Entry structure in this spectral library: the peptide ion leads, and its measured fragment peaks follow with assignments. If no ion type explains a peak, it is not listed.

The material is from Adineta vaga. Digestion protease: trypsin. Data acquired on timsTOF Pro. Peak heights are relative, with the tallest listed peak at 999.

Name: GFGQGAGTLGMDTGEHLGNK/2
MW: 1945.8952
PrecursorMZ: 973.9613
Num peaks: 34
318.180 165 y3+
431.260 261 y4+
447.200 305 b5+
500.226 240 b6-H2O+
501.215 298 b6-NH3+
518.236 436 b6+
557.243 199 b7-H2O+
558.228 194 b7-NH3+
568.315 605 y5+
575.258 195 b7+
579.766 207 y11++
658.295 466 b8-H2O+
659.278 229 b8-NH3+
676.302 273 b8+
750.858 159 y15++
754.393 398 y7+
771.373 349 b9-H2O+
772.352 185 b9-NH3+
779.368 254 y16++
779.875 334 y16++ 13C
789.391 280 b9+
834.888 212 b18-H2O++
855.432 692 y8+
871.909 599 y18++
964.942 477 prec-H2O++
965.445 673 prec-NH3++
970.458 496 y9+
977.450 196 b11+
1092.472 166 b12+
1101.507 185 y10+
1158.525 999 y11+
1271.608 448 y12+
1429.676 173 y14+
1430.669 217 y14+ 13C
Match confidence: 99%

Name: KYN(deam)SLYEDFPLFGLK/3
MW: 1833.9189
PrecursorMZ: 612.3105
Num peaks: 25
317.219 55 y3+
337.718 41 y6++
358.215 51 FPL internal
407.196 62 b3+
408.140 52 YED internal
411.252 31 y7++
415.236 109 PLFG internal
464.288 245 y4+
528.316 94 PLFGL internal
577.367 166 y5+
579.315 141 a5+
589.297 169 b5-H2O+
607.309 460 b5+
674.424 999 y6+
742.378 48 a6+
752.365 65 b6-H2O+
770.374 251 b6+
821.489 124 y7+
871.425 31 a7+
899.414 119 b7+
936.520 157 y8+
1014.444 324 b8+
1047.550 46 y9-H2O+
1065.561 104 y9+
1143.498 30 b9-H2O+
Match confidence: 95%